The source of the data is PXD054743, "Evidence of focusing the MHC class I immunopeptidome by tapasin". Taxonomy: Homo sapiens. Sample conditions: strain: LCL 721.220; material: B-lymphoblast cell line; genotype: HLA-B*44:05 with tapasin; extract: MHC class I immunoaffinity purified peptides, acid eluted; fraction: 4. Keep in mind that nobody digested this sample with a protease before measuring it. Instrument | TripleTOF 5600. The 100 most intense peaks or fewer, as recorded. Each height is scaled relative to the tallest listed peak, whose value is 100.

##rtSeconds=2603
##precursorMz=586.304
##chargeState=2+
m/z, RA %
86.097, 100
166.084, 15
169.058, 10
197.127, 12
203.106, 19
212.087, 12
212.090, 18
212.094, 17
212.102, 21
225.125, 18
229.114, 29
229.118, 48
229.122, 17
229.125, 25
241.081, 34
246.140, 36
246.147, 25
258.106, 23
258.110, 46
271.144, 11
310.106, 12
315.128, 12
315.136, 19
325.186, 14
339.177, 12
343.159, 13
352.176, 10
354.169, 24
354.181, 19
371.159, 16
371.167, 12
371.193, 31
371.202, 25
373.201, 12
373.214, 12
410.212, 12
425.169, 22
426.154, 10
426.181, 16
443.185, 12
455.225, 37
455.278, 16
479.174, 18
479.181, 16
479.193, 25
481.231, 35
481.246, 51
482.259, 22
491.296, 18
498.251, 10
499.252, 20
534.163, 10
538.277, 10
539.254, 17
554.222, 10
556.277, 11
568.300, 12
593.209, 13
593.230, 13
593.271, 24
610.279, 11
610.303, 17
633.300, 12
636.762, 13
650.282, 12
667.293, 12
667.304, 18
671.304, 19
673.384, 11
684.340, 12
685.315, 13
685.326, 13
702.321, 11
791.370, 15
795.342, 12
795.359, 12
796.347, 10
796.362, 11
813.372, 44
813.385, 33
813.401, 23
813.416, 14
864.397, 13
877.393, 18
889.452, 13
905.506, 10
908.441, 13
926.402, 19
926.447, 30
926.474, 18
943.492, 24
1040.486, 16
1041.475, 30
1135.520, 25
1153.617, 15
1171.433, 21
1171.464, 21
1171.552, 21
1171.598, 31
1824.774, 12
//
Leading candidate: QEIQEGQINI (99%)
Chemical formula: C49H82N14O19
Monoisotopic mass: 1170.5881 Da
Species: Homo sapiens
Fragment assignments:
imm(L/I): 86.097
y2-NH3+: 229.118
b2-NH3+: 241.081
y2+: 246.147
b2+: 258.110
QEG internal: 315.128
b3-NH3+: 354.169
b3+: 371.193
b4-H2O+: 481.246
b4+: 499.252
b5-H2O+: 610.279
b6-H2O+: 667.304
b6+: 685.315
b7-H2O+: 795.359
b7-H2O+ iso1: 796.362
b7+: 813.372
b8-H2O+: 908.441
b8+: 926.447
b9+: 1040.486
p+: 1171.598